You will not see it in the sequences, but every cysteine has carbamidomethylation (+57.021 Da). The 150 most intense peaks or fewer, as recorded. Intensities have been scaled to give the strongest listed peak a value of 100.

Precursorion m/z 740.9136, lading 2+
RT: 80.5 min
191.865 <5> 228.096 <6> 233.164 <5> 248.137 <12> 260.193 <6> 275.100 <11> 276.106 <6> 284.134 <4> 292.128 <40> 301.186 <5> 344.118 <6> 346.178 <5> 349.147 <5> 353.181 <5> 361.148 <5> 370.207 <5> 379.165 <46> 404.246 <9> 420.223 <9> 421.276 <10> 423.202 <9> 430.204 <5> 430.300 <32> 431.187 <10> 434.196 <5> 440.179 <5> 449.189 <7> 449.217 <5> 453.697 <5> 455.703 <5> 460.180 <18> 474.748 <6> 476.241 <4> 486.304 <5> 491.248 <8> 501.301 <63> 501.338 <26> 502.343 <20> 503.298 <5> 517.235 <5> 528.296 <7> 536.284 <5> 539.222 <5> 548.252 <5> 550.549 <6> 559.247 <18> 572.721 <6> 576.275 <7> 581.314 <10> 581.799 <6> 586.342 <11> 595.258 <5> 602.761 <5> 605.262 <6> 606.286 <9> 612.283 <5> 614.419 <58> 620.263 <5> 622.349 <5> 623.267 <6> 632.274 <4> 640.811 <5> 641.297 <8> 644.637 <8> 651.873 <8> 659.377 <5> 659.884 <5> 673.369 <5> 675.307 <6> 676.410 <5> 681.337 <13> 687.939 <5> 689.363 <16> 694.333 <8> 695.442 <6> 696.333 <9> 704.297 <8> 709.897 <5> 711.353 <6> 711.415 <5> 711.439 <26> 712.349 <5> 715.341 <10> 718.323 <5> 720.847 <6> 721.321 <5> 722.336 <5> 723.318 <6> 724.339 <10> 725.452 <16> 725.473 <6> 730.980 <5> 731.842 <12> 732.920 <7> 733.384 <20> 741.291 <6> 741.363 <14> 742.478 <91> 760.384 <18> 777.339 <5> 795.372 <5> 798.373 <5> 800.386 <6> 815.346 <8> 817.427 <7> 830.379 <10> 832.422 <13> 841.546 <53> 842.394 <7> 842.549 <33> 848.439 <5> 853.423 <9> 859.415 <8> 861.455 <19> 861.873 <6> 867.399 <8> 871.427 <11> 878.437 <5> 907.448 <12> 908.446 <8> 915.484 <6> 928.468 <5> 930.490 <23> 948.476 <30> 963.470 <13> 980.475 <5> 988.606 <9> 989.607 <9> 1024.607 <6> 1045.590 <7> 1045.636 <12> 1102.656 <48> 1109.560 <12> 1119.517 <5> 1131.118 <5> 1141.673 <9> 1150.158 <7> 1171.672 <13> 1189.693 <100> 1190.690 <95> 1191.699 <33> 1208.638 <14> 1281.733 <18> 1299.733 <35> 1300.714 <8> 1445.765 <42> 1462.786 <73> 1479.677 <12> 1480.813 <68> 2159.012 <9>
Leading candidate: YQSGGFVQLAGLLK - 0.99
Chemical formula: C69H109N17O19
Calculated monoisotopic mass: 1479.8086 Da
Precursor mass error: +2.8 ppm
Share of listed intensity explained: 40%
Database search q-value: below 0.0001
Marked peaks: 260.193 -> y2, 275.100 -> b2-17, 292.128 -> b2, 349.147 -> internal-SGGF, 361.148 -> b3-18, 370.207 -> internal-QLAG, 379.165 -> b3, 421.276 -> y8^2+, 430.300 -> y4, 486.304 -> y9-17^2+, 501.338 -> y5, 586.342 -> y12-18^2+, 614.419 -> y6, 659.377 -> y13^2+, 659.884 -> y13^2+ iso1, 721.321 -> b7-18, 725.452 -> y7-17, 841.546 -> y8, 842.549 -> y8 iso1, 867.399 -> b8, 980.475 -> b9, 988.606 -> y9, 989.607 -> y9 iso1, 1045.636 -> y10, 1102.656 -> y11, 1171.672 -> y12-18, 1189.693 -> y12, 1190.690 -> y12 iso1, 1191.699 -> y12 iso2, 1299.733 -> y13-18, 1300.714 -> y13-17, 1480.813 -> prec

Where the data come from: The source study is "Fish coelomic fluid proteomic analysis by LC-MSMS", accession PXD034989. Cleaved with trypsin. Run on timsTOF Pro.